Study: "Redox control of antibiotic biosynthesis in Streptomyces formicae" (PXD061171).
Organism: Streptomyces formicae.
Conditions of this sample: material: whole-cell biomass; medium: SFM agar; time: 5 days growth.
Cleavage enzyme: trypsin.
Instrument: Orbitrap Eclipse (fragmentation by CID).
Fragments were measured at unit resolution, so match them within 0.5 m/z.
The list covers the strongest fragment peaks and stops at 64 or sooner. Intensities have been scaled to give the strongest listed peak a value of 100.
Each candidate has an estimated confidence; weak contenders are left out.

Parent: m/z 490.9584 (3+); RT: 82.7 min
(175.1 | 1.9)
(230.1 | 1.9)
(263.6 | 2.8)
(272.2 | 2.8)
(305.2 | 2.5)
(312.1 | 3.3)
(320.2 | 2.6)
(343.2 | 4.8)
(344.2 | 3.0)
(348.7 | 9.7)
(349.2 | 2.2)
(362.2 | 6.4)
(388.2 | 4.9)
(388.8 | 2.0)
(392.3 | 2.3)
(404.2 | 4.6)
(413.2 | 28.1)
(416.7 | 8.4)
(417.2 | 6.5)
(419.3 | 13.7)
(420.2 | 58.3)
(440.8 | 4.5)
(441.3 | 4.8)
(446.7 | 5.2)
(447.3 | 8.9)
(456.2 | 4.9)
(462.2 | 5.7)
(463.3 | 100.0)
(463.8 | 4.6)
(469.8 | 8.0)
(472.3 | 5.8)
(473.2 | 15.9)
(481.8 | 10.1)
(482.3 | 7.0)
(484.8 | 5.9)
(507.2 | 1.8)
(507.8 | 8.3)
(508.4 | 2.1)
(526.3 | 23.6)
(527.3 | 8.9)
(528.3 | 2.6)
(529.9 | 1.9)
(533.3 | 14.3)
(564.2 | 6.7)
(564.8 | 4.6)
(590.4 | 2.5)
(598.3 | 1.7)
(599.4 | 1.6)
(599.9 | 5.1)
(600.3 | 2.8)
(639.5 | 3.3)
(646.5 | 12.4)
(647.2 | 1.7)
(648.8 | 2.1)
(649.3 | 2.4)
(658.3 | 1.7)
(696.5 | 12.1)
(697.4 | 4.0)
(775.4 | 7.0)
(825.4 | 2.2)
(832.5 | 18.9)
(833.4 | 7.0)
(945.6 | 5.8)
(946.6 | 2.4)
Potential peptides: {"(+304.21)-IDLEGLITHR": "99%"}
Modifications: a TMTpro tag on the N-terminus; Molecular formula: C59[13C]7H112N16[15N]2O19; Intensity explained: 36%; Backbone bonds with an ion: 8 of 9; Source protein: Alcohol dehydrogenase (KY5_2365c, A0A291Q7B1); Protein positions: 324-333; Protein's organism: Streptomyces formicae; Precursor neutral mass: 1469.853 Da
Matched peaks: 175.1 y1+, 312.1 y2+, 413.2 y3+, 526.3 y4+, 639.5 y5+, 320.2 y5++, 696.5 y6+, 348.7 y6++, 825.4 y7+, 469.8 y8++, 533.3 b2+, 646.5 b3+, 775.4 b4+, 832.5 b5+, 416.7 b5++, 945.6 b6+, 473.2 b6++, 508.4 y4-H2O+, 697.4 y6+ 13C, 833.4 b5+ 13C, 946.6 b6+ 13C